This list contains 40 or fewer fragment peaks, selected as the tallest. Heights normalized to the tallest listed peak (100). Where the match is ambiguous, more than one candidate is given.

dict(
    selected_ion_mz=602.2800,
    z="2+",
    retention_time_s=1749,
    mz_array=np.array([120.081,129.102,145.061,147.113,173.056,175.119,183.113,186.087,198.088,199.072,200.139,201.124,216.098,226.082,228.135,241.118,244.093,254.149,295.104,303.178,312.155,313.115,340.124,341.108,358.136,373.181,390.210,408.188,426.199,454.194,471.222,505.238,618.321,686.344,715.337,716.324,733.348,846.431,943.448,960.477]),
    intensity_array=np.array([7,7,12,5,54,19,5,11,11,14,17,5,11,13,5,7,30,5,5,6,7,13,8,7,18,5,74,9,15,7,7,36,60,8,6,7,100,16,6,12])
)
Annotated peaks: 145.061 is a2+; 173.056 is b2+; 175.119 is y1+; 186.087 is internal AN; 200.139 is internal NI-CO; 216.098 is a3+; 226.082 is b3-H2O+; 228.135 is internal NI; 244.093 is b3+; 303.178 is y2+; 340.124 is b4-H2O+; 341.108 is b4-NH3+; 358.136 is b4+; 373.181 is y3-NH3+; 390.210 is y3+; 454.194 is b5-NH3+; 471.222 is b5+; 505.238 is y4+; 618.321 is y5+; 715.337 is y6-H2O+; 716.324 is y6-NH3+; 733.348 is y6+; 846.431 is y7+; 943.448 is y8-NH3+; 960.477 is y8+
Proposed sequence: DGANIDLDSQR
Confidence: probable
Mods: none
Calculated monoisotopic mass: 1202.5527 Da
Matched intensity: 82%
Protein: 26S proteasome regulatory subunit 6A (PSMC3, P17980)
Residues: 107-117
Observed mass: 1202.545 Da
Order not fixed by the main ion series: D1-G2

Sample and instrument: Biological source: Homo sapiens. The data were collected using HCD fragmentation.